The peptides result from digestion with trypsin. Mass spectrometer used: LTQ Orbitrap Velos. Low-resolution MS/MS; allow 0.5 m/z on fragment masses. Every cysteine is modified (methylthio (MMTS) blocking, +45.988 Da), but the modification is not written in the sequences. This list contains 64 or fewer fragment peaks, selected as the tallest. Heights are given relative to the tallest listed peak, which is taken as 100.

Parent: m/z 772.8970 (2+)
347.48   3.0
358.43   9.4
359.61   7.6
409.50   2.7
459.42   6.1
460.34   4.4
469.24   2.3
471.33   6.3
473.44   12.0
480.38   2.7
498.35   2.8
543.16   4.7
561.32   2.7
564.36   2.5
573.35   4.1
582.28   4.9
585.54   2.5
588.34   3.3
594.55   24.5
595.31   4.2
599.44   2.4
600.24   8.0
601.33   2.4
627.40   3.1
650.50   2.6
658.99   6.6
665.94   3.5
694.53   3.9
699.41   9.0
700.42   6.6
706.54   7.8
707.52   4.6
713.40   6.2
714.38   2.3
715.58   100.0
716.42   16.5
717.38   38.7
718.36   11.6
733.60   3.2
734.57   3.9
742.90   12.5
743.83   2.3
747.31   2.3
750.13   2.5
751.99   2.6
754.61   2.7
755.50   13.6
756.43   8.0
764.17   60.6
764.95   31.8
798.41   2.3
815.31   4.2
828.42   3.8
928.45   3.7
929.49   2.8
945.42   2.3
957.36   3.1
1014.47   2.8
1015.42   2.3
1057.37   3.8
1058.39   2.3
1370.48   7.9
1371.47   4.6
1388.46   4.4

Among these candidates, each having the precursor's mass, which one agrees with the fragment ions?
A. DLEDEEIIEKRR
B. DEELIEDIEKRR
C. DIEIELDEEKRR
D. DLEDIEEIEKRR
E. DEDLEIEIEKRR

Result: C, DIEIELDEEKRR.

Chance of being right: 99%
Ion assignments: 358.43 -> b3 | 459.42 -> y3 | 471.33 -> b4 | 473.44 -> y7 2+ | 582.28 -> b5-H2O | 588.34 -> y4 | 594.55 -> y9 2+ | 600.24 -> b5 | 601.33 -> b5 iso1 | 658.99 -> y10 2+ | 699.41 -> y5-H2O | 713.40 -> b6 | 714.38 -> b6 iso1 | 715.58 -> y11 2+ | 717.38 -> y5 | 718.36 -> y5 iso1 | 764.17 -> prec-H2O 2+ | 828.42 -> b7 | 928.45 -> y7-NH3 | 945.42 -> y7 | 957.36 -> b8